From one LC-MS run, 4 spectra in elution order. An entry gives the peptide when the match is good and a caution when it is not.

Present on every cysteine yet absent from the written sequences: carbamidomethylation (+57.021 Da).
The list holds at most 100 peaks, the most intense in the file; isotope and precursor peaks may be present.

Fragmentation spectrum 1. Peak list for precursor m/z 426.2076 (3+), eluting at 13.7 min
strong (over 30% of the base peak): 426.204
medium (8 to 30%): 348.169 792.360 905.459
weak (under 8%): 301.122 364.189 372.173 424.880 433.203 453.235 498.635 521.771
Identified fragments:
433.203 y3 +EER
792.360 y6 +ACK
905.459 y7 +L
453.235 y7 2+
521.771 y8 2+ +H
372.173 b3 +AYH
Best match: AYHLACKEER [0.90]

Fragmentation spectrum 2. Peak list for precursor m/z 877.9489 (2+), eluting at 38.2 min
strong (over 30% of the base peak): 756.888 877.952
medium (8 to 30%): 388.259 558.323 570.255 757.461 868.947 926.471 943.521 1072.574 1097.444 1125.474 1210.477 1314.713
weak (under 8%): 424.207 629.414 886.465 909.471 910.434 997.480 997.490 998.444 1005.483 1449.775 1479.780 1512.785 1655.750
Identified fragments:
388.259 y3 +LQK
629.414 y5 +LQ
757.461 y6 +Q
943.521 y8 +GE
1072.574 y9 +E
1512.785 y14
756.888 y14 2+
998.444 b10
868.947 parent-H2O 2+
877.952 parent 2+
570.255 int PTGGQE
Best match: ELPTGGQEGEQLQLQK [0.90]

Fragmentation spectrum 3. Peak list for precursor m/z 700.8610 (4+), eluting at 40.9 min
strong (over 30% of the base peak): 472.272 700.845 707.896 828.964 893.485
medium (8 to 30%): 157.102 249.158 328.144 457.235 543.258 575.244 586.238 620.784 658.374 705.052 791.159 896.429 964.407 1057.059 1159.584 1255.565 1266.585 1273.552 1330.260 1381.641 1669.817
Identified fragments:
707.896 y13 2+
472.272 y13 3+
828.964 y15 2+ +EL
893.485 y16 2+ +E
1057.059 y19 2+ +PET
705.052 y19 3+
1273.552 b11
586.238 int PETEE
Best match: ISEETQPETEELPPVAHGVPITDRR [0.60]

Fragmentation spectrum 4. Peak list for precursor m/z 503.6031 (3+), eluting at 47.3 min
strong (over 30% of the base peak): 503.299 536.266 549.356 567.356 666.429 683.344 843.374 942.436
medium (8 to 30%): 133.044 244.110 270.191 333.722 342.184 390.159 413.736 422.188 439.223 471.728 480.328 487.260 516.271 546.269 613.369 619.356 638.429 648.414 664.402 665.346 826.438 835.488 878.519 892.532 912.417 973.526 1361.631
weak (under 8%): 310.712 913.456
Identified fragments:
439.223 y3 +EYK
536.266 y4 +P
683.344 y5 +F
843.374 y6 +C
422.188 y6 2+
942.436 y7 +V
471.728 y7 2+
270.191 b2 +RI
480.328 b4 +PL
567.356 b5 +S
666.429 b6 +V
333.722 b6 2+
413.736 b7 2+ +C
973.526 b8 +F
487.260 b8 2+
549.356 b5-H2O
648.414 b6-H2O
638.429 a6
133.044 imm(C(cam))
Best match: RIPLSVCFPEYK [0.99]

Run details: The specimen is from Mus musculus. The study sets up a method to isolate brain capillaries from a single mouse brain for proteomic analysis of the blood-brain barrier. This deposit holds the adult mouse data: brain capillary fractions and whole brain lysates, later compared with neonatal capillary fractions. Brain capillary fractions isolated from single mouse brains and whole brain lysates; trypsin digestion with phase transfer surfactant; nanoLC on TripleTOF, information-dependent acquisition (IDA) and DIA/SWATH for quantification. Peptides were produced with trypsin as the protease. Measurements were performed with TripleTOF 5600 as the instrument.